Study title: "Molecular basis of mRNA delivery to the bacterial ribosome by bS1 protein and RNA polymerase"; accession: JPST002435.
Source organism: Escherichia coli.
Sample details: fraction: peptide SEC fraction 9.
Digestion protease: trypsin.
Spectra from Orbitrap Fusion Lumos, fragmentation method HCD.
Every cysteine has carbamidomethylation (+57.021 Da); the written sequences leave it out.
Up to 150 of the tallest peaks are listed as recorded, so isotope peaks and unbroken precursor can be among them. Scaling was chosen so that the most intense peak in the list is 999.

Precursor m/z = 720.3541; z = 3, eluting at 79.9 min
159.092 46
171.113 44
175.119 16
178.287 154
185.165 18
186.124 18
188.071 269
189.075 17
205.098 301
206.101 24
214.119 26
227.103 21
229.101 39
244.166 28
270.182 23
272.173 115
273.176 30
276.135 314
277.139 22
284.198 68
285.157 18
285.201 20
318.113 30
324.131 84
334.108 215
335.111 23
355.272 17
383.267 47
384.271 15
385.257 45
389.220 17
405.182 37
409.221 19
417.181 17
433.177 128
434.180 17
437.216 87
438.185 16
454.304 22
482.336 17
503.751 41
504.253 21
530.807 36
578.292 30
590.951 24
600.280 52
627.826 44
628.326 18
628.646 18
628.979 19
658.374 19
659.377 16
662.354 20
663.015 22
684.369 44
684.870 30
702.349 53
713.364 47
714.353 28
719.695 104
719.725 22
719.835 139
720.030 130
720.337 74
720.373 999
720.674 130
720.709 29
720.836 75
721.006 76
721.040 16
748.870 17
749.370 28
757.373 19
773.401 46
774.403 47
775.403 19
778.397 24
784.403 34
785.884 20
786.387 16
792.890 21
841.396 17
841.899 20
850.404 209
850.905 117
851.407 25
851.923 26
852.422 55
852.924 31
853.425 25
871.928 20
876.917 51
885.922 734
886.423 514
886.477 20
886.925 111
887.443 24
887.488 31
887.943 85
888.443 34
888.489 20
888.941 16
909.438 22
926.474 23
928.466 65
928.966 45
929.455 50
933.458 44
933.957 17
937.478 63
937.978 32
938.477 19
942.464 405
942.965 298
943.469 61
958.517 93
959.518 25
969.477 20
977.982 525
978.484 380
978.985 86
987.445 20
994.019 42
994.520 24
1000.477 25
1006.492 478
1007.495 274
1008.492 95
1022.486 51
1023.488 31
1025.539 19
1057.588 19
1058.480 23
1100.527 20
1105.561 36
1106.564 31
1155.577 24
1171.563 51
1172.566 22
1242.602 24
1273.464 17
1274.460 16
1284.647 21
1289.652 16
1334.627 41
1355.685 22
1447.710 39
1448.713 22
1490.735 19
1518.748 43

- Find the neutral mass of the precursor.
  It comes to 2158.040 Da, via (m/z − 1.00728) × 3.

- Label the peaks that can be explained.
  159.092: immonium W | 205.098: y1 | 206.101: y1 M+1 | 276.135: y2 | 277.139: y2 M+1 | 324.131: b3 | 389.220: y3 | 409.221: a4 | 437.216: b4 | 600.280: b5 | 713.364: b6 | 714.353: p-H2O(3+) | 757.373: b13(2+) | 784.403: b7 | 785.884: b14(2+) | 786.387: b14(2+) M+1 | 841.396: b15-H2O(2+) | 841.899: b15-H2O(2+) M+1 | 850.404: b15(2+) | 850.905: b15(2+) M+1 | 851.407: b15(2+) M+2 | 876.917: b16-H2O(2+) | 885.922: b16(2+) | 886.423: b16(2+) M+1 | 886.925: b16(2+) M+2 | 933.458: b17-H2O(2+) | 933.957: b17-H2O(2+) M+1 | 942.464: b17(2+) | 942.965: b17(2+) M+1 | 943.469: b17(2+) M+2 | 969.477: b18-NH3(2+) | 977.982: b18(2+) | 978.484: b18(2+) M+1 | 978.985: b18(2+) M+2 | 1000.477: b9

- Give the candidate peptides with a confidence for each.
  ADHIYLATDLDREGEAIAW, high

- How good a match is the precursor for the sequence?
  Theory gives m/z 720.3516; the error is then +3.4 ppm.

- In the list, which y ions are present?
  y1, y2 and y3.

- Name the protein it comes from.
  DNA topoisomerase 1 (topA, P06612), residues 103 to 121.

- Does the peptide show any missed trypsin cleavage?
  Cleavage was missed after R12, for a total of 1.